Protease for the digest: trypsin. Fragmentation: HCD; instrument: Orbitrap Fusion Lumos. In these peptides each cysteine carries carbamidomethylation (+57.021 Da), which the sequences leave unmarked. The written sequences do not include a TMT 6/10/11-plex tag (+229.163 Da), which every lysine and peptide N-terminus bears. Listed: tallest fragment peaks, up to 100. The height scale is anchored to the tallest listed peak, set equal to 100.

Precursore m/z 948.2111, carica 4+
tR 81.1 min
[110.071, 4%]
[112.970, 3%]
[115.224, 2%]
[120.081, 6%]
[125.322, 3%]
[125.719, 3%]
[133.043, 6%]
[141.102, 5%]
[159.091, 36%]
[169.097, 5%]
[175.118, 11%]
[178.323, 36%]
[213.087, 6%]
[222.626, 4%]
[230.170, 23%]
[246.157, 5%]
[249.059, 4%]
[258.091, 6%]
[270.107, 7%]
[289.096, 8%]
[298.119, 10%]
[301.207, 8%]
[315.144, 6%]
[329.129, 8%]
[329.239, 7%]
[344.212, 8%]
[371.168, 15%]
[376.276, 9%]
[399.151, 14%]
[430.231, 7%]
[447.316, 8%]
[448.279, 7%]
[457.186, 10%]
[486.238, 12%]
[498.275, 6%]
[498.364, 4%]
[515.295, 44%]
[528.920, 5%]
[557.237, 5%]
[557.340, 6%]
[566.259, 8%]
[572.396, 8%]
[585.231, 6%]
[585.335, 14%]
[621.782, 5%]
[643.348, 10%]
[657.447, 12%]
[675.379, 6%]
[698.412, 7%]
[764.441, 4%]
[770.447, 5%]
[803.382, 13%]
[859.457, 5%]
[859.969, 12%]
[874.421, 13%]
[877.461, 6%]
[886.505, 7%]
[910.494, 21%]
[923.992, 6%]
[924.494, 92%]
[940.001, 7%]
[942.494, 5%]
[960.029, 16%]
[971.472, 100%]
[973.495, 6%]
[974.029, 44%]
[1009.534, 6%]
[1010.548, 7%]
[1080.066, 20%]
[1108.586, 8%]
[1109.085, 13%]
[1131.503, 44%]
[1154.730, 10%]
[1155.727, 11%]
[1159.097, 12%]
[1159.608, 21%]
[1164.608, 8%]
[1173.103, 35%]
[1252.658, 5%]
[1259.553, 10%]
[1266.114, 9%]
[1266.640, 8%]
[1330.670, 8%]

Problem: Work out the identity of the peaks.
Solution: 110.071 -> Imm-H; 120.081 -> Imm-F; 133.043 -> Imm-C(cam); 141.102 -> PA-CO internal; 159.091 -> Imm-W; 169.097 -> PA internal; 175.118 -> y1; 213.087 -> PD internal; 230.170 -> cleaved tag; 246.157 -> y2; 258.091 -> CP internal; 270.107 -> PDG internal; 289.096 -> QC internal; 301.207 -> b1; 315.144 -> WQ internal; 329.129 -> CPA internal; 399.151 -> PDGE internal; 448.279 -> b2; 457.186 -> QCPA internal; 486.238 -> y9++; 498.275 -> y5-NH3; 515.295 -> y5; 557.340 -> a3; 566.259 -> y10++; 585.231 -> PDGEW internal; 585.335 -> b3; 643.348 -> y6; 698.412 -> b4; 803.382 -> y7; 859.969 -> b12++; 874.421 -> y8; 924.494 -> b13++; 971.472 -> y9; 974.029 -> b14++; 1080.066 -> b16++; 1108.586 -> b17++; 1109.085 -> b17++ isotope; 1131.503 -> y10; 1173.103 -> b18++; 1259.553 -> y11

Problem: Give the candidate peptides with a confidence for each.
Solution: AFHLFCLRPALYEVPDGEWQCPACQPATAR
Assignment confidence: firm
Alternative assignments: nothing close